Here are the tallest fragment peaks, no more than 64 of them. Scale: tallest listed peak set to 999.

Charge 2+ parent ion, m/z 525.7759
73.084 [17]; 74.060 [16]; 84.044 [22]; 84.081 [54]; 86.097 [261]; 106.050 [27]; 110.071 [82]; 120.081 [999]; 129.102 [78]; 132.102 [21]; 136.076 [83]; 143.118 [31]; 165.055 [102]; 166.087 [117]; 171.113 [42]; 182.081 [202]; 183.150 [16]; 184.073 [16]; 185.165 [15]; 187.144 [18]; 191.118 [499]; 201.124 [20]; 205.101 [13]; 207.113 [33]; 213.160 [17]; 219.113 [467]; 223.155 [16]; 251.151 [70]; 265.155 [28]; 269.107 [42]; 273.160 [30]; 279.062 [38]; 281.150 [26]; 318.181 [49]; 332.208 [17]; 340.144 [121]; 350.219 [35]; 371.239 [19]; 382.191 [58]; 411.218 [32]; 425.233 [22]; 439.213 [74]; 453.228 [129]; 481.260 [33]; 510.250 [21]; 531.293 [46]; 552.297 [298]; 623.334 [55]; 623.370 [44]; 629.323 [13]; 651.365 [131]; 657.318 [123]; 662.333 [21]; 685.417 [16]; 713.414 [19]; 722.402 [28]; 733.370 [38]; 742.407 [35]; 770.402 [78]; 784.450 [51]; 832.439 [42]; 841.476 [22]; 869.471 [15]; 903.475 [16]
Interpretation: FAVAMHLVY
ID confidence: very strong
Elemental formula: C51H75N11O11S
Calculated monoisotopic mass: 1049.5368 Da
Precursor mass error: +0.4 ppm
Backbone bonds with an ion: 8 of 8
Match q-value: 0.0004
From protein: Epidermal growth factor receptor substrate 15-like 1 (EPS15L1, Q9UBC2)
Residues: 184-192
Species: Homo sapiens
Order taken from the database: none
Peak identities:
73.084 [17] <none>; 74.060 [16] <none>; 84.044 [22] <none>; 84.081 [54] <none>; 86.097 [261] <immonium L/I>; 106.050 [27] <none>; 110.071 [82] <immonium H>; 120.081 [999] <immonium F>; 129.102 [78] <none>; 132.102 [21] <none>; 136.076 [83] <immonium Y>; 143.118 [31] <internal-AV-CO>; 165.055 [102] <none>; 166.087 [117] <none>; 171.113 [42] <internal-AV>; 182.081 [202] <y1>; 183.150 [16] <none>; 184.073 [16] <none>; 185.165 [15] <internal-LV-CO>; 187.144 [18] <none>; 191.118 [499] <a2>; 201.124 [20] <none>; 205.101 [13] <none>; 207.113 [33] <none>; 213.160 [17] <internal-LV>; 219.113 [467] <b2>; 223.155 [16] <internal-HL-CO>; 251.151 [70] <internal-HL>; 265.155 [28] <none>; 269.107 [42] <internal-MH>; 273.160 [30] <none>; 279.062 [38] <none>; 281.150 [26] <y2>; 318.181 [49] <b3>; 332.208 [17] <none>; 340.144 [121] <internal-AMH>; 350.219 [35] <internal-HLV>; 371.239 [19] <none>; 382.191 [58] <internal-MHL>; 411.218 [32] <none>; 425.233 [22] <none>; 439.213 [74] <internal-VAMH>; 453.228 [129] <internal-AMHL>; 481.260 [33] <internal-MHLV>; 510.250 [21] <none>; 531.293 [46] <y4>; 552.297 [298] <none>; 623.334 [55] <none>; 623.370 [44] <none>; 629.323 [13] <a6>; 651.365 [131] <none>; 657.318 [123] <b6>; 662.333 [21] <y5>; 685.417 [16] <none>; 713.414 [19] <none>; 722.402 [28] <none>; 733.370 [38] <y6>; 742.407 [35] <a7>; 770.402 [78] <b7>; 784.450 [51] <none>; 832.439 [42] <y7>; 841.476 [22] <a8>; 869.471 [15] <b8>; 903.475 [16] <y8>

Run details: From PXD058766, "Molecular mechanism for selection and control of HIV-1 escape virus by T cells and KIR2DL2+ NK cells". The study's record names Homo sapiens and Human immunodeficiency virus 1. The sample: strain: CD4.221-C*12:02; material: B lymphoblastoid cells; treatment: HIV-1 NL4-3 PolV472A infection; genotype: virus Pol V472A mutant; time: 3 days post infection; extract: HLA class I peptides (W6/32 immunoprecipitation); fraction: even fraction pool. Peptides analyzed as is, no protease digest. Mass spectrometer: Q Exactive HF.